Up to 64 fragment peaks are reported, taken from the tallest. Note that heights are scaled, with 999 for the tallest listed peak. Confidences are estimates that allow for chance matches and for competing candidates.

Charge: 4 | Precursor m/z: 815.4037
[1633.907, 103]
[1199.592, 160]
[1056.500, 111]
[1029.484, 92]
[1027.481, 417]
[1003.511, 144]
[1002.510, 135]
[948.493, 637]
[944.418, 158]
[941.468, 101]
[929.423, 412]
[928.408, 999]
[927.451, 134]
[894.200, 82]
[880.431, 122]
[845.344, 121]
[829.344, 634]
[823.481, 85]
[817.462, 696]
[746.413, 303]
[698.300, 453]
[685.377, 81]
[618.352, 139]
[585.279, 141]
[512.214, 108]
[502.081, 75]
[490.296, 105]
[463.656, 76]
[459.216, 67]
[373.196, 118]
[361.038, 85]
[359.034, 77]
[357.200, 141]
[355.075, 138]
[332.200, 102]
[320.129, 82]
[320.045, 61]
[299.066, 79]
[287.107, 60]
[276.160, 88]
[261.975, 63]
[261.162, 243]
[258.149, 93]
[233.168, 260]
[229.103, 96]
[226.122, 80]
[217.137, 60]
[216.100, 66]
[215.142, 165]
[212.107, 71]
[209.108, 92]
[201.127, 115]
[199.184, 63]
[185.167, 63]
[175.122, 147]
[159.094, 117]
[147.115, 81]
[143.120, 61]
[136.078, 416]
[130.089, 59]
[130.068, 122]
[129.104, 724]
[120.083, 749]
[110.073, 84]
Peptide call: AHSDTWMVVLDPM[Oxidation]KPGGPFEVMAQQTLEK (prob. 90%)
Formula: C144H224N36O44S3 | Theoretical neutral mass: 3257.5559 Da | Precursor error: +9.1 ppm | Matched intensity: 60% | Cleavages seen: 14 of 28 | Protein's organism: Homo sapiens
Annotation: 147.115 is y1; 276.160 is y2; 490.296 is y4; 618.352 is y5; 746.413 is y6; 817.462 is y7; 948.493 is y8; 1002.510 is y18++; 209.108 is b2; 512.214 is b5; 698.300 is b6; 829.344 is b7; 928.408 is b8; 1027.481 is b9; 129.104 is y1-H2O; 130.089 is y1-NH3; 258.149 is y2-H2O; 130.068 is y2-NH3++; 212.107 is internal PGG; 215.142 is internal TL; 373.196 is internal PM[Oxidation]K; 110.073 is immonium H; 120.083 is immonium F; 159.094 is immonium W

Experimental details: Taxon: Homo sapiens. Proteins were digested with trypsin. Precursors were fragmented using HCD.